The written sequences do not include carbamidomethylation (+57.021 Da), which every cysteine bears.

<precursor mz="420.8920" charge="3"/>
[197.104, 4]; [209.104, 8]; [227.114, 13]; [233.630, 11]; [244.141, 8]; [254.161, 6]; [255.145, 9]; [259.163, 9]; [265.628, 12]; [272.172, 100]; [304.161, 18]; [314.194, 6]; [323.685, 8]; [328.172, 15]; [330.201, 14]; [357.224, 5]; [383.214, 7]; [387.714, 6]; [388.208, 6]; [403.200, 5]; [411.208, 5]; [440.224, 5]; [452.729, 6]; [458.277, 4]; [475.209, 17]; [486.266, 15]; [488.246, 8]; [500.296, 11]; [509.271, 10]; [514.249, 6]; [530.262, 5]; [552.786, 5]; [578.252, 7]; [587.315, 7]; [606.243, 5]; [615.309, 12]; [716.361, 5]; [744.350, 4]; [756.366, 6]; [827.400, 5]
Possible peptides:
1) SRIEEESVRR - 99%
PTMs: none
Elemental formula: C50H89N19O19
Calculated monoisotopic mass: 1259.6582 Da
Mass error: -3.2 ppm
Matched intensity: 30%
Cleavages seen: 6 of 9
Protein: C2 domain-containing protein (LMXM_14_1440, E9APZ2)
Species: Leishmania mexicana
Order not fixed by the main ion series: S7-R10
Fragment ions:
227.114 → b2-NH3+
244.141 → b2+
259.163 → y4++
314.194 → y2-NH3+
323.685 → y5++
357.224 → b3+
388.208 → y6++
452.729 → y7++
486.266 → b4+
500.296 → y4-NH3+
509.271 → y8++
587.315 → y9++
615.309 → b5+
716.361 → a6+
744.350 → b6+

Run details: Source organism: Leishmania mexicana MHOM/GT/2001/U1103. The sample: strain: MHOM/GT/2001/U1103 Cas9 T7; material: flagellar skeletons (axonemes) of promastigotes; genotype: parental (Cas9 T7); extract: detergent- and salt-insoluble flagellar skeleton fraction. The protein sample was treated with trypsin for digestion. The fragmentation method was HCD, and the measurements were made on Q Exactive.